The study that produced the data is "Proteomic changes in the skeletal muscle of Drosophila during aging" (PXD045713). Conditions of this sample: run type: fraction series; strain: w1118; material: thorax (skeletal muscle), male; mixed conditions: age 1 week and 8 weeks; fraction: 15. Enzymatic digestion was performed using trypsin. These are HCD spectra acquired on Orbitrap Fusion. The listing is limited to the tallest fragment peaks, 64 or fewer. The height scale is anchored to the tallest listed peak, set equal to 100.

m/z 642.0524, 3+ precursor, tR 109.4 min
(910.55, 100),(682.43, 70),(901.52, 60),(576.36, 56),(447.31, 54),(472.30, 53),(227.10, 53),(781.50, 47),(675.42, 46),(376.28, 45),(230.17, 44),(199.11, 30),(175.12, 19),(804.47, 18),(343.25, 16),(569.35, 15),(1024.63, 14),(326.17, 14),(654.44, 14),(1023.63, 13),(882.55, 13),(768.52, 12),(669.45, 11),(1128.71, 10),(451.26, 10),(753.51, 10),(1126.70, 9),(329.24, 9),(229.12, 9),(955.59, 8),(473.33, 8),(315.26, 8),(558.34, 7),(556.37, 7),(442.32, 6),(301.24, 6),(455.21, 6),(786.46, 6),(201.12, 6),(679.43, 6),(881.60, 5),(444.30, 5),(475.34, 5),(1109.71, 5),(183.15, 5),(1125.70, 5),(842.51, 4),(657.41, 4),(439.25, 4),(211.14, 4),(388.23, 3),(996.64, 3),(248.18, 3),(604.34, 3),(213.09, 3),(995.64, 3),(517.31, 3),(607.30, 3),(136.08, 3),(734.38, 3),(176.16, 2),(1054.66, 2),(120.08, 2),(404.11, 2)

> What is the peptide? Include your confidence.
(tmt)-IEPLVEIPEVEAK(tmt)
Est. probability: 99%

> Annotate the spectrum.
{"y1": 376.28, "y2": 447.31, "y3": 576.36, "y4": 675.42, "y5": 804.47, "y6": 901.52, "y6 2+": 451.26, "b1": 343.25, "b2": 472.30, "b3": 569.35, "b4": 682.43, "b5": 781.50, "b6": 910.55, "b7": 1023.63, "y3-H2O": 558.34, "y4-H2O": 657.41, "y5-H2O": 786.46, "a1": 315.26, "a2": 444.30, "a4": 654.44, "a5": 753.51, "a6": 882.55, "a7": 995.64, "int PL-CO": 183.15, "int EP-CO": 199.11, "int VE-CO": 201.12, "int PL": 211.14, "int EP": 227.10, "int VE": 229.12, "int PEV": 326.17, "int EPLV": 439.25, "int PEVE": 455.21, "tag ion": 230.17, "a7 13C": 996.64, "b7 13C": 1024.63}

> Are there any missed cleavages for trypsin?
None.

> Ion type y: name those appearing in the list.
y1, y2, y3, y4, y5 and y6.

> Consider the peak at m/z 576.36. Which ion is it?
m/z 576.36 represents y3, namely the last 3 residues (EAK), charge 1+.